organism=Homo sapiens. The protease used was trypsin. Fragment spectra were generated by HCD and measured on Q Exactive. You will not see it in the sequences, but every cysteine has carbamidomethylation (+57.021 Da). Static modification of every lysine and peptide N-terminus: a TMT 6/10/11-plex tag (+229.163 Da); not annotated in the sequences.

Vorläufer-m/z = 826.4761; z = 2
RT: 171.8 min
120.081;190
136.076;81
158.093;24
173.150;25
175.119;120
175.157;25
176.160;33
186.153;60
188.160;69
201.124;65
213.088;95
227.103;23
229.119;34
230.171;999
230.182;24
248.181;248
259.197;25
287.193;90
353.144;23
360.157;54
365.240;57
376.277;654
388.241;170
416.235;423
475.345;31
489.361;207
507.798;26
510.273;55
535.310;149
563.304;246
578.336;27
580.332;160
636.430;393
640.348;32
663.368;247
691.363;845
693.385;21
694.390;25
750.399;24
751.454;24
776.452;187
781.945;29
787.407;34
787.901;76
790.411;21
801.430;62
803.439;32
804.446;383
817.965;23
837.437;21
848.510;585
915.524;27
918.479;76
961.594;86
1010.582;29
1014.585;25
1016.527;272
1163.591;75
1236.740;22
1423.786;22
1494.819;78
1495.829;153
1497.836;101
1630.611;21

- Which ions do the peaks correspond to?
  120.081 immonium F, 213.088 PD internal, 230.171 cleaved tag, 259.197 a1, 287.193 b1, 360.157 PDF internal, 376.277 y1, 388.241 a2, 416.235 b2, 489.361 y2, 535.310 a3, 563.304 b3, 636.430 y3, 663.368 a4, 691.363 b4, 751.454 y4, 776.452 a5, 804.446 b5, 817.965 p-NH3(2+), 848.510 y5, 961.594 y6, 1016.527 b7, 1163.591 b8

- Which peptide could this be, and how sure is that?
  GEFQLPDFLK
Confidence: secure, 99%

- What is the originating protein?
  Protein-tyrosine sulfotransferase 1 (TPST1, O60507), residues 352 to 361.

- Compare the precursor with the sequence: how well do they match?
  The error is -0.6 ppm relative to the theoretical m/z of 826.4766.

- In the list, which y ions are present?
  y1, y2, y3, y4, y5 and y6.